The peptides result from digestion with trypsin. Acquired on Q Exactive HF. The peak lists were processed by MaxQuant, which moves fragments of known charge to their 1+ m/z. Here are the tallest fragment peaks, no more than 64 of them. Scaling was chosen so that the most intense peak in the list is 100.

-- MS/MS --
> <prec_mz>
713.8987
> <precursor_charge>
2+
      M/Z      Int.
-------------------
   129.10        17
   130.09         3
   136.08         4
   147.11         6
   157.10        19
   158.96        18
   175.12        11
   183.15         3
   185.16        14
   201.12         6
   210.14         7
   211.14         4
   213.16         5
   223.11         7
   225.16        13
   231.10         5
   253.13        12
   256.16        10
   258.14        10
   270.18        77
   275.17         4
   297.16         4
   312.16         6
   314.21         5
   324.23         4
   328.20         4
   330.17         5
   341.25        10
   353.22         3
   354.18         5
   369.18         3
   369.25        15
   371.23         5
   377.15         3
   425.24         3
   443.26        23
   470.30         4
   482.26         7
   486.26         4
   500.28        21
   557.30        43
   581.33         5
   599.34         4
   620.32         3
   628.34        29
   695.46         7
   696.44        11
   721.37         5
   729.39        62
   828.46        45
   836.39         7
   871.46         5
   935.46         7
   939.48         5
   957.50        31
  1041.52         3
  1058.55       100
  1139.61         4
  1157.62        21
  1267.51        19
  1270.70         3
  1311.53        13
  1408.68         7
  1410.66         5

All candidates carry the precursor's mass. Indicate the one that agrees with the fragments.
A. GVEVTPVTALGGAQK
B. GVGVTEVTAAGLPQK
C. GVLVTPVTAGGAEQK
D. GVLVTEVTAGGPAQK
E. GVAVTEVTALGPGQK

The answer is D. b and y ion matches: 5 for A, 4 for B, 10 for C, 17 for D and 8 for E.

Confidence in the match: 99%
Marked peaks: 147.11 is y1 +K; 275.17 is y2 +Q; 443.26 is y4 +PA; 500.28 is y5 +G; 557.30 is y6 +G; 628.34 is y7 +A; 729.39 is y8 +T; 828.46 is y9 +V; 957.50 is y10 +E; 1058.55 is y11 +T; 1157.62 is y12 +V; 1270.70 is y13 +L; 157.10 is b2 +GV; 270.18 is b3 +L; 369.25 is b4 +V; 470.30 is b5 +T; 599.34 is b6 +E; 130.09 is y1-17; 258.14 is y2-17; 328.20 is y3-18; 939.48 is y10-18; 1041.52 is y11-17; 1139.61 is y12-18; 581.33 is b6-18; 129.10 is a2; 341.25 is a4; 185.16 is int. VL-28; 201.12 is int. VT; 213.16 is int. VL; 231.10 is int. TE; 297.16 is int. PAQ; 312.16 is int. VTE-18; 314.21 is int. LVT; 330.17 is int. VTE; 354.18 is int. GPAQ